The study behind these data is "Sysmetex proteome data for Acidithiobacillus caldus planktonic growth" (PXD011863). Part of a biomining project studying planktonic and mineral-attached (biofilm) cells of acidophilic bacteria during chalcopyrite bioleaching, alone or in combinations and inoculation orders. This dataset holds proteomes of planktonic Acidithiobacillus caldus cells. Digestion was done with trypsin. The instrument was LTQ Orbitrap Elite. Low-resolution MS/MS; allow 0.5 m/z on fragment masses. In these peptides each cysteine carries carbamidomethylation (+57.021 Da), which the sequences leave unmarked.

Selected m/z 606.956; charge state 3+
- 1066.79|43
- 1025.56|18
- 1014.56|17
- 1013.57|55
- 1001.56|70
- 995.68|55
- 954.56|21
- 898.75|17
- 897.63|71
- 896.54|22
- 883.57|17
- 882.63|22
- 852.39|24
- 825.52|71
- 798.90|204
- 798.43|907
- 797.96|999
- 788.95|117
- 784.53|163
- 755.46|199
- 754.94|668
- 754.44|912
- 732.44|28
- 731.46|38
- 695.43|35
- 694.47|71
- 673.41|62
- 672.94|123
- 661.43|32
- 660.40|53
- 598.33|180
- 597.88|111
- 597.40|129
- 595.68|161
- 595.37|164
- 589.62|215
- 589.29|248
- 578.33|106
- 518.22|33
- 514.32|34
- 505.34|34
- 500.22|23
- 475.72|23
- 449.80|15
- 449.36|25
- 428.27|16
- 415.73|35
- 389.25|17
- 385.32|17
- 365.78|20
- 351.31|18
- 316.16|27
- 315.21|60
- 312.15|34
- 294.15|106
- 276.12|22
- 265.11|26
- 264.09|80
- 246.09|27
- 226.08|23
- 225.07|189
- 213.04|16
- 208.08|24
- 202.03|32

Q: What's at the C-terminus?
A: R, that is, arginine.

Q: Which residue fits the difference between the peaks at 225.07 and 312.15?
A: The gap is 87.08, which matches serine (S), residue mass 87.03.

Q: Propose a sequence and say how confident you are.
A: SHSYGWAAEEAVERAR, near certain

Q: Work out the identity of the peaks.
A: 225.07 is b(2) | 246.09 is y(2) | 294.15 is b(3)-H2O | 312.15 is b(3) | 415.73 is y(7) 2+ | 578.33 is y(15) 3+ | 595.37 is b(11) 2+ | 672.94 is y(12) 2+ | 754.44 is y(13) 2+ | 788.95 is y(14)-H2O 2+ | 797.96 is y(14) 2+